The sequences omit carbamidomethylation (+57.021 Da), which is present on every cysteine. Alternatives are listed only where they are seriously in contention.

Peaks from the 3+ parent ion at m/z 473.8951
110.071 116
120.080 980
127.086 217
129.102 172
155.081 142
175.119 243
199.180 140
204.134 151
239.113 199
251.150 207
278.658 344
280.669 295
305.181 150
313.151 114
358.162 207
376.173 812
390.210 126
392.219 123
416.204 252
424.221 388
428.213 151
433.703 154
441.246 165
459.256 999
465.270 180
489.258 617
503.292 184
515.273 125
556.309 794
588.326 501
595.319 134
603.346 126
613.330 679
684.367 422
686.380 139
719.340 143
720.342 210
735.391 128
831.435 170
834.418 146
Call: KNEPDWM[Oxidation]LQSR - very likely
Modifications: oxidation on M7
Formula: C60H94N18O20S
Theoretical neutral mass: 1418.6612 Da
Residues whose order the peaks leave open: K1-M7, Q9-S10
Peaks accounted for: y1 at 175.119, y3 at 390.210, y4 at 503.292
Looks chimeric with: THHLVFAGPPGTGK/3 at m/z 473.59, with y2 at 204.134, b2 at 239.113, y3 at 305.181, b3 at 376.173, y5 at 459.256, b4 at 489.258, y6 at 556.309, b5 at 588.326, y7 at 613.330, y8 at 684.367, b6 at 735.391, y9 at 831.435

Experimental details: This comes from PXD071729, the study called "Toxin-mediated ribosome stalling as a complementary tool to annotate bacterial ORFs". This sample is of Mycobacterium tuberculosis H37Rv origin. The protease here was trypsin. Tandem mass spectra were obtained on Orbitrap Eclipse.